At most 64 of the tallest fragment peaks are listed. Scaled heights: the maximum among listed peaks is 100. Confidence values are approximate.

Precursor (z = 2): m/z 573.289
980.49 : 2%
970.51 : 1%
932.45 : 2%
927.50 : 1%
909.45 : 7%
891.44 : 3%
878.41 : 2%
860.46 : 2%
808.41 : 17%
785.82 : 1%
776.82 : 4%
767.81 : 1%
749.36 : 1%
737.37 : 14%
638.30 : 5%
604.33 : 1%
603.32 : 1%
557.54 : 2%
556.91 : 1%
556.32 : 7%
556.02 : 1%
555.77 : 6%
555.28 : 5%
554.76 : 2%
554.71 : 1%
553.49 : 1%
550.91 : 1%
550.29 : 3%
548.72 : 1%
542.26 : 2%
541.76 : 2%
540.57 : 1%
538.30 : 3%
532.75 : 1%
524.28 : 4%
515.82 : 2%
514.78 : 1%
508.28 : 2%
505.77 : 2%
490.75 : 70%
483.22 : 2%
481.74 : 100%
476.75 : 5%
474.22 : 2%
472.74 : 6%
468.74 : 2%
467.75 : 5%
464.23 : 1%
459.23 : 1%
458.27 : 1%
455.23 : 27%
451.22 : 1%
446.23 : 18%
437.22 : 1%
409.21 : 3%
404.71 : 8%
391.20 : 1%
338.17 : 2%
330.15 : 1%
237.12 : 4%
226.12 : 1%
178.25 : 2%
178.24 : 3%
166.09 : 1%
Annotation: 166.09 [y1 +F]; 237.12 [y2 +A]; 338.17 [y3 +T]; 409.21 [y4 +A]; 508.28 [y5 +V]; 932.45 [y9]; 638.30 [b6]; 737.37 [b7 +V]; 808.41 [b8 +A]; 404.71 [b8++]; 909.45 [b9 +T]; 455.23 [b9++]; 980.49 [b10 +A]; 490.75 [b10++]; 391.20 [y4-H2O]; 891.44 [b9-H2O]; 446.23 [b9-H2O++]; 481.74 [b10-H2O++]
Likeliest peptide: GRHGTEVATAF, 0.99
Modified residues: none | Formula: C49H76N16O16 | Calculated mass: 1144.5625 Da | Intensity explained: 73% | Bond coverage: 6 of 10 | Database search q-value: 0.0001 | Source protein: Rho family-interacting cell polarization regulator 2 (RIPOR2, Q9Y4F9) | Protein positions: 1058-1068 | Residues whose order the peaks leave open: G1-R2, H3-E6

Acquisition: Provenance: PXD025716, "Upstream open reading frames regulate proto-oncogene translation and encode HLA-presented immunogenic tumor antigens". Species of origin: Homo sapiens. The sample: material: CD34-enriched hematopoietic progenitor cells from mobilized blood; clinical group: benign (no hematological malignancy); extract: HLA class I peptides (W6/32 immunoaffinity); method: nano-LC-MS/MS, Orbitrap Fusion Lumos, CID, positive. Undigested sample; no protease applied. Acquired with CID fragmentation.